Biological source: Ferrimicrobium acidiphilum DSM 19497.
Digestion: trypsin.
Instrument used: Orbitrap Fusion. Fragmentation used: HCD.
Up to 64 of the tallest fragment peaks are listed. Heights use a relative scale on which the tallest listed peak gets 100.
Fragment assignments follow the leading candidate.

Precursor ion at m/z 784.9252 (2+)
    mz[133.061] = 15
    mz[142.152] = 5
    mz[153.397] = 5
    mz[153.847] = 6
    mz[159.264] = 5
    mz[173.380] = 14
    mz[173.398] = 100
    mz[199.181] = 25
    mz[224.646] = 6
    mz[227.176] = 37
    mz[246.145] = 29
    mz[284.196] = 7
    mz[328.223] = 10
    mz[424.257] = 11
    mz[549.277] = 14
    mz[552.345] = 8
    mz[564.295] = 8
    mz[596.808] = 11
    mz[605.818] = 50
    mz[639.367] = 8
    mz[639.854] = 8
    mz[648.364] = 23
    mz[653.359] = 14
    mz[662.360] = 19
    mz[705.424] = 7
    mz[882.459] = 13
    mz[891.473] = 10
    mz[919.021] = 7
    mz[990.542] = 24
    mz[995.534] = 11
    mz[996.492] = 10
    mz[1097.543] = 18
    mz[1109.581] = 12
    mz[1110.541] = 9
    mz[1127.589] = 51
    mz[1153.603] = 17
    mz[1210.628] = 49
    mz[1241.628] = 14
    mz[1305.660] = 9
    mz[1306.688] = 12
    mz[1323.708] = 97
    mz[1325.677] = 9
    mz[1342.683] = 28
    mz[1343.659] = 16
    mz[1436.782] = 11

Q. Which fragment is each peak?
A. y1 +N 133.061; y2 +I 246.145; y10 1127.589; y10²⁺ 564.295; y11 +N 1241.628; y12 +T 1342.683; b2 +IL 227.176; b3 +T 328.223; b8 891.473; b9 +V 990.542; b10 +Y 1153.603; b11 +G 1210.628; b11²⁺ 605.818; b12 +L 1323.708; b12²⁺ 662.360; b13 +I 1436.782; y10-H2O 1109.581; b4-H2O 424.257; b11-H2O²⁺ 596.808; b12-NH3 1306.688; b12-H2O²⁺ 653.359; a2 199.181; int. GLI 284.196; int. PSQHV 549.277

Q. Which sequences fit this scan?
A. ILTNPSQHVYGLIN - 99%

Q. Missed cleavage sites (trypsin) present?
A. It has none.

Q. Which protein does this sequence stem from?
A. Multiple sugar-binding protein (msmE, A0A0D8FU92), residues 151 to 164.